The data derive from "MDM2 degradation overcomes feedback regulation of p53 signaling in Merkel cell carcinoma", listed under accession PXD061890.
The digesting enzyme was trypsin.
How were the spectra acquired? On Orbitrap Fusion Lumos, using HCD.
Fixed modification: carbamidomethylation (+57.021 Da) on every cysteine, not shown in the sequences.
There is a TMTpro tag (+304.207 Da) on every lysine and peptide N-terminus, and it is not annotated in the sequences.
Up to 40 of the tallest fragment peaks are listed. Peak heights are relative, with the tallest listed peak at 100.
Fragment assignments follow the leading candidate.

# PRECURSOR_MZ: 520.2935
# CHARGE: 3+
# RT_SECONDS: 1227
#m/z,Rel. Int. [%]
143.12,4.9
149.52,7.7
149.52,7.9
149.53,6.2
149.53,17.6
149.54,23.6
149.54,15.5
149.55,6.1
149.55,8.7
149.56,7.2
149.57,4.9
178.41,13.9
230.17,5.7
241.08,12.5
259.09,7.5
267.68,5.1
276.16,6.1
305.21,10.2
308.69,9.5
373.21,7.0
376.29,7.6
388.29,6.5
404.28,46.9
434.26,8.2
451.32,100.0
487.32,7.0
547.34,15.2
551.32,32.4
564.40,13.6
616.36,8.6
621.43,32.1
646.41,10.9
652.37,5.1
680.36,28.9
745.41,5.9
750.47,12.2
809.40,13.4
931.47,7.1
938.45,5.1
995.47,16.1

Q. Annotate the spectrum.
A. 241.08 [int EE-H2O]; 259.09 [int EE]; 305.21 [cleaved tag]; 376.29 [a1]; 404.28 [b1]; 451.32 [y1]; 487.32 [b2-CH4SO]; 551.32 [b2]; 564.40 [y2]; 616.36 [b3-CH4SO]; 621.43 [y3]; 652.37 [a3]; 680.36 [b3]; 745.41 [b4-CH4SO]; 750.47 [y4]; 809.40 [b4]; 931.47 [b6-CH4SO]; 938.45 [b5]; 995.47 [b6]

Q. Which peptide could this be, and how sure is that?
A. VM(+15.99)EEEGLK [0.99]